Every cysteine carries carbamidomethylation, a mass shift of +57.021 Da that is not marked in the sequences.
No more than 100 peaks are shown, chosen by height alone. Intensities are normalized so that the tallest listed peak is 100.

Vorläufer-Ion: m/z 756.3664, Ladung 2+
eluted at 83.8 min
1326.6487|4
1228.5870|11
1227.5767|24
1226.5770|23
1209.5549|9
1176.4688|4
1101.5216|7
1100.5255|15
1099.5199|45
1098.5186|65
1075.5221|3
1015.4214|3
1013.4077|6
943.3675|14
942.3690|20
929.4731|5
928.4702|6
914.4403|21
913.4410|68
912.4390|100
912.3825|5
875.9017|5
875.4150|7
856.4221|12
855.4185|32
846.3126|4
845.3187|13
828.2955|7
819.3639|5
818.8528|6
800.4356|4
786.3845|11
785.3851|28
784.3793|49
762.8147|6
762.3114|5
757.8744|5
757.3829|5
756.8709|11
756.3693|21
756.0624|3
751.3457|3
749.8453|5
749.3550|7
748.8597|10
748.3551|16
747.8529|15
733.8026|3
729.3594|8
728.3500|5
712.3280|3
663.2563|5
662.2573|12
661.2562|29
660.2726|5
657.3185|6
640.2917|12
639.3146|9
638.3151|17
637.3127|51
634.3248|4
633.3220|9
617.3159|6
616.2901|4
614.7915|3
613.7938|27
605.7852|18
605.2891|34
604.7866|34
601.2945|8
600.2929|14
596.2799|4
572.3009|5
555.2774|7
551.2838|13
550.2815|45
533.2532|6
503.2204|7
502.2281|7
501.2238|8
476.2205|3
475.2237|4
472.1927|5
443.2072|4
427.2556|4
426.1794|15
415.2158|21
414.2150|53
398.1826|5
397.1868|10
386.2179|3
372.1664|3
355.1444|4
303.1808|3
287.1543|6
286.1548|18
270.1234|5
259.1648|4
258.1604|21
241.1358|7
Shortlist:
1. WVQWGAFSPMFR [confident]
Modified residues: none | Elemental formula: C74H98N18O15S | Calculated monoisotopic mass: 1510.7180 Da | Mass error: +0.2 ppm | Matched intensity: 76% | Cleavages seen: 7 of 11 | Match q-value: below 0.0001 | Precursor neutral mass: 1510.718 Da
Marked peaks: y4 (550.2815); y5 (637.3127); y6 (784.3793); y7 (855.4185); y8 (912.4390); y9 (1098.5186); y10 (1226.5770); y10 2+ (613.7938); b2 (286.1548); b3 (414.2150); b4 (600.2929); b5 (657.3185); b6 (728.3500); b7 (875.4150); y4-NH3 (533.2532); y10-NH3 (1209.5549); y10-H2O 2+ (604.7866); b3-NH3 (397.1868); b5-NH3 (640.2917); a2 (258.1604); a3 (386.2179); a4 (572.3009); precursor-NH3 2+ (747.8529); precursor 2+ (756.3693); internal QWG (372.1664); internal QWGA (443.2072); a2 13C (259.1648); b3 13C (415.2158); y4 13C (551.2838); b4 13C (601.2945); y10-H2O 2+ 13C (605.2891); y10-H2O 2+ 13C2 (605.7852); y5 13C (638.3151); y5 13C2 (639.3146); precursor-NH3 2+ 13C (748.3551); precursor-NH3 2+ 13C2 (748.8597); precursor-NH3 2+ 13C3 (749.3550); precursor 2+ 13C (756.8709); y6 13C (785.3851); y6 13C2 (786.3845); y7 13C (856.4221); y8 13C (913.4410); y8 13C2 (914.4403); y9 13C (1099.5199); y9 13C2 (1100.5255); y9 13C3 (1101.5216); y10 13C (1227.5767); y10 13C2 (1228.5870)

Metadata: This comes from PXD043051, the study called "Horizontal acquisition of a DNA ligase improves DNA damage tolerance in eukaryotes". The specimen is from Adineta vaga. The sample: material: whole animal soluble protein extract. For digestion, trypsin was used. The instrument was timsTOF Pro.